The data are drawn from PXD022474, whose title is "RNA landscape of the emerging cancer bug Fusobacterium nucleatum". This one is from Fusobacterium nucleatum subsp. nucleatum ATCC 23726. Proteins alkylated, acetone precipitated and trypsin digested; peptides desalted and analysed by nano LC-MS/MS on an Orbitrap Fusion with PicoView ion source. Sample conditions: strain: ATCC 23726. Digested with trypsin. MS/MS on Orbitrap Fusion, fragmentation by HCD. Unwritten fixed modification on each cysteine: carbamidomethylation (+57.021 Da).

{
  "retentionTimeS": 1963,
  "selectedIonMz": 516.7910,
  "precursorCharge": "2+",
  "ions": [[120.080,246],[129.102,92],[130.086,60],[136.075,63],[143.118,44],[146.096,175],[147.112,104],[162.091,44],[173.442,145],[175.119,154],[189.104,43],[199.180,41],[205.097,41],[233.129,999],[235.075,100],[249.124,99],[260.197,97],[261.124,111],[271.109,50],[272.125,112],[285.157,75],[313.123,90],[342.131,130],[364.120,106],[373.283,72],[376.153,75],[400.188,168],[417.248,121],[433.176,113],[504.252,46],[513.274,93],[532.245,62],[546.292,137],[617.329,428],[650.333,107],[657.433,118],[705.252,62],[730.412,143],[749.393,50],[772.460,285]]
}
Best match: [Delta:H(2)C(2)]-SFDGVQILK
Match confidence: 85%
Other contenders: n/a
Calculated monoisotopic mass: 1031.5651 Da; Mass error: +2.2 ppm; Explained intensity: 50%; Bond coverage: 7 of 8; Organism: Fusobacterium nucleatum; Stretches of unproven order: S1-F2
Fragment matches: 120.080 Imm-F, 129.102 y1-H2O, 130.086 y1-NH3, 147.112 y1, 233.129 a2, 260.197 y2, 261.124 b2, 272.125 int. DGV, 285.157 int. GVQ, 373.283 y3, 376.153 b3, 433.176 b4, 504.252 a5, 532.245 b5, 657.433 y6, 772.460 y7